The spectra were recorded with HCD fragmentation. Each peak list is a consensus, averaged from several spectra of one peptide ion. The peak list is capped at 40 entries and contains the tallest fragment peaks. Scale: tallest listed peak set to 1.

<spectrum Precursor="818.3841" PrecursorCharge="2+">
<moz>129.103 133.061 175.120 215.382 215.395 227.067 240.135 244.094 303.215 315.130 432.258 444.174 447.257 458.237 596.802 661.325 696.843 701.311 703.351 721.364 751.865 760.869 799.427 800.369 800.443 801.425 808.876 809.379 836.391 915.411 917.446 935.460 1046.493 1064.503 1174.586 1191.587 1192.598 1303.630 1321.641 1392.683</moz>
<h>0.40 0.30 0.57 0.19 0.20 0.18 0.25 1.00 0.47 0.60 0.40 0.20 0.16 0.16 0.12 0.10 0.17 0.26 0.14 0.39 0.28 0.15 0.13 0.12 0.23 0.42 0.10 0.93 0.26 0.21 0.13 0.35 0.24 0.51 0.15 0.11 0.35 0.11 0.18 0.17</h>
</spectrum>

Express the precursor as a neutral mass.
Neutral mass = 2 × (m/z − 1.00728) = 1634.754 Da.

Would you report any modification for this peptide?
Affirmative: oxidation on W10.

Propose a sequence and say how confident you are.
- DQAEKEVDSW[Oxidation]EKR (99%)

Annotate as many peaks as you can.
y1+: 175.120
b2-NH3+: 227.067
b2+: 244.094
y2+: 303.215
b3+: 315.130
y3+: 432.258
b4+: 444.174
y9++: 596.802
y10++: 661.325
y11++: 696.843
b6+: 701.311
y5-H2O+: 703.351
y5+: 721.364
y12-H2O++: 751.865
y12++: 760.869
precursor-H2O++: 809.379
y6+: 836.391
b8+: 915.411
y7-H2O+: 917.446
y7+: 935.460
y8-H2O+: 1046.493
y8+: 1064.503
y9-H2O+: 1174.586
y9+: 1192.598
y10-H2O+: 1303.630
y10+: 1321.641
y11+: 1392.683

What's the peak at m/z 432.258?
The ion y3+ gives the peak at m/z 432.258; it corresponds to the last 3 residues (EKR), charge 1+.